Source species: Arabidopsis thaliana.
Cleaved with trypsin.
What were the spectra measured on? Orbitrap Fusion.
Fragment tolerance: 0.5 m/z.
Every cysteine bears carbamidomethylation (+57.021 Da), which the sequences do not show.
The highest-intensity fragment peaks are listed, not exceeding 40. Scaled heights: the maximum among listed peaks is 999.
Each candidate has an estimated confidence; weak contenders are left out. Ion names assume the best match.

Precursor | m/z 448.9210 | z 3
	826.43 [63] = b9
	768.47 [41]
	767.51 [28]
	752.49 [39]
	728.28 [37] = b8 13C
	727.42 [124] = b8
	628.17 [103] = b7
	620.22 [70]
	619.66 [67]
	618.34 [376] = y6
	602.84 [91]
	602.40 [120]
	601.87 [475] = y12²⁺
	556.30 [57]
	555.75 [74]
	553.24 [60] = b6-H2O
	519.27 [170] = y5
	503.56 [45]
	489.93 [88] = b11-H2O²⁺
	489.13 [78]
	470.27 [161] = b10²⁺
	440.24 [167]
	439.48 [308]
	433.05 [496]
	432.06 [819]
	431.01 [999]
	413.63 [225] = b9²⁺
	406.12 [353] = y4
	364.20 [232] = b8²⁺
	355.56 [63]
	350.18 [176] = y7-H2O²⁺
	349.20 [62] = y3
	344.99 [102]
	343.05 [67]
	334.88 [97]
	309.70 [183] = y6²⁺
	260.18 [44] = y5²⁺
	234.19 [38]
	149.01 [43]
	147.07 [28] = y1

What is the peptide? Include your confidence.
1. AAGKDQGVVLGTTK (0.99)

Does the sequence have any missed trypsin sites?
The chain stayed uncut after K4, which makes 1.

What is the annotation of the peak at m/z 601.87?
The peak at m/z 601.87 belongs to y12²⁺, i.e. the last 12 residues (GKDQGVVLGTTK), charge 2+.

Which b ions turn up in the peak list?
b7, b8, b9 and b10.